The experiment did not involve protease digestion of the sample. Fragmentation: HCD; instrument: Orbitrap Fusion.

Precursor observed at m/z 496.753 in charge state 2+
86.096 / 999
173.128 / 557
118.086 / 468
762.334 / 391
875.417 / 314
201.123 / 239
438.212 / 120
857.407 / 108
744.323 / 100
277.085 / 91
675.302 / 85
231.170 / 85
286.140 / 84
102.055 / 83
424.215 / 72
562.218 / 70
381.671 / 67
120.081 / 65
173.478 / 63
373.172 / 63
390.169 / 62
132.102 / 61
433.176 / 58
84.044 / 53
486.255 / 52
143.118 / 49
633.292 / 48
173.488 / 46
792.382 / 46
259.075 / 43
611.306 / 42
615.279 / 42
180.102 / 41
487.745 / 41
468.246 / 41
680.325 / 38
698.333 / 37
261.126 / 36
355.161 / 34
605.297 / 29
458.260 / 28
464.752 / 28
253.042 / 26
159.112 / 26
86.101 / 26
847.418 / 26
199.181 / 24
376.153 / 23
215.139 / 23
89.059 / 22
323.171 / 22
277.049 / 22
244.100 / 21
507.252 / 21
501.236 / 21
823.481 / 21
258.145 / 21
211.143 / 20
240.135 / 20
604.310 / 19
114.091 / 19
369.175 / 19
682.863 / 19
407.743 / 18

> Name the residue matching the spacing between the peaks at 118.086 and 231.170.
A gap of 113.084 fits leucine or isoleucine (L/I), residue mass 113.084.

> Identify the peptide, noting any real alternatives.
SLGDLM(ox)ELV (0.99)

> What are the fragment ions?
84.044 is Imm-E-H2O, 86.096 is Imm-L/I, 102.055 is Imm-E, 118.086 is y1, 173.128 is a2, 201.123 is b2, 231.170 is y2, 240.135 is b3-H2O, 258.145 is b3, 259.075 is int M(ox)E-H2O, 261.126 is int LM(ox), 277.085 is int M(ox)E, 286.140 is int LGD, 355.161 is b4-H2O, 373.172 is b4, 376.153 is int DLM(ox), 390.169 is int LM(ox)E, 433.176 is int GDLM(ox), 458.260 is a5, 464.752 is precursor-CH4SO²⁺, 468.246 is b5-H2O, 486.255 is b5, 487.745 is precursor-H2O²⁺, 507.252 is y4, 605.297 is a6, 615.279 is b6-H2O, 633.292 is b6, 698.333 is b7-CH4SO, 744.323 is b7-H2O, 762.334 is b7, 792.382 is y7, 847.418 is a8, 857.407 is b8-H2O, 875.417 is b8

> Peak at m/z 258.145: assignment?
The identity of the m/z 258.145 peak is b3: the first 3 residues (SLG), charge 1+.

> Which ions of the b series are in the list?
b2, b3, b4, b5, b6, b7 and b8.